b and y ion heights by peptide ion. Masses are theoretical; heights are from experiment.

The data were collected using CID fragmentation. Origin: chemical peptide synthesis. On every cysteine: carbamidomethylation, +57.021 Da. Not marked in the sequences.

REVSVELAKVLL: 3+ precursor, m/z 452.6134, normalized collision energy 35
132.102	41	y1
236.629	4	b4++
236.678	4	y4++
245.186	54	y2
272.197	14	y5++
286.151	50	b2
286.164	50	b5++
328.739	250	y6++
344.254	29	y3
350.685	220	b6++
385.219	47	b3
393.260	168	y7++
407.227	445	b7++
442.745	401	b8++
442.794	401	y8++
472.251	244	b4
472.349	244	y4
486.310	3	y9++
506.793	24	b9++
543.386	438	y5
556.327	296	b10++
571.320	183	b5
600.366	9	y11++
612.869	999	b11++
656.471	236	y6
700.362	227	b6
785.513	30	y7
813.446	22	b7
884.484	14	b8
884.582	14	y8
1012.579	5	b9
1111.647	3	b10

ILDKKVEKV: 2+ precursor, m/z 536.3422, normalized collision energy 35
227.175	66	b2
246.181	52	y2
299.700	1	b5++
301.697	1	y5++
342.202	61	b3
349.234	1	b6++
365.745	56	y6++
375.224	21	y3
413.755	1	b7++
423.258	155	y7++
470.297	41	b4
474.292	44	y4
477.803	999	b8++
479.800	259	y8++
598.392	26	b5
602.387	85	y5
697.461	44	b6
730.482	123	y6
826.503	128	b7
845.509	267	y7
954.598	5	b8
958.593	22	y8

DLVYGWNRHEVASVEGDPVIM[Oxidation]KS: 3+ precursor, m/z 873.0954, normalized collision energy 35
297.170	14	y5++
328.187	28	b3
381.180	78	y3
403.210	21	y7++
491.250	45	b4
494.264	58	y4
496.242	46	y9++
545.776	32	y10++
548.271	31	b5
571.281	53	b9++
589.292	26	y11++
593.333	27	y5
624.811	38	y12++
635.802	248	b10++
674.345	38	y13++
685.336	314	b11++
690.385	443	y6
720.855	454	b12++
734.351	87	b6
764.371	328	b13++
805.412	399	y7
807.396	103	y15++
848.394	200	b7
862.434	177	y8
878.426	38	b15++
885.446	40	y16++
906.937	64	b16++
942.468	58	y17++
964.450	999	b17++
991.477	215	y9
1004.495	102	b8
1012.977	70	b18++
1035.507	45	y18++
1062.511	350	b19++
1064.018	180	y19++
1090.545	84	y10
1119.053	453	b20++
1141.554	75	b9
1145.550	170	y20++
1177.577	132	y11
1192.571	332	b21++
1248.614	119	y12
1251.626	19	y22++
1256.618	24	b22++
1270.596	48	b10
1347.682	38	y13
1369.665	27	b11
1440.702	24	b12
1476.725	13	y14
1527.734	14	b13
1626.802	3	b14
1755.845	1	b15
1769.885	2	y16
1812.866	1	b16
1927.893	15	b17

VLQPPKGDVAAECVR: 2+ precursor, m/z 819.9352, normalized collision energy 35
274.187	4	y2
341.218	26	b3
360.724	3	b7++
418.237	12	b8++
434.218	45	y3
438.271	10	b4
460.219	23	y8++
503.290	16	b10++
535.324	13	b5
563.261	26	y4
601.303	96	y11++
603.330	14	b12++
634.298	64	y5
649.830	999	y12++
663.419	24	b6
683.345	12	b13++
705.335	415	y6
713.859	50	y13++
720.440	122	b7
770.401	43	y14++
804.403	117	y7
835.467	42	b8
919.430	20	y8
934.536	12	b9
976.452	168	y9
1005.573	11	b10
1076.610	3	b11
1104.547	26	y10
1201.599	135	y11
1205.652	23	b12
1298.652	385	y12
1365.683	14	b13
1426.711	8	y13
1464.752	10	b14

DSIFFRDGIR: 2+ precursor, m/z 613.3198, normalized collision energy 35
175.119	45	y1
203.066	11	b2
288.203	14	y2
316.150	26	b3
345.224	909	y3
382.214	19	y6++
383.698	2	b6++
455.748	53	y7++
460.251	81	y4
463.219	13	b4
469.722	2	b8++
512.290	61	y8++
616.353	3	y5
763.421	14	y6
766.388	263	b6
881.415	999	b7
910.489	16	y7
938.437	31	b8
1023.573	59	y8
1051.521	171	b9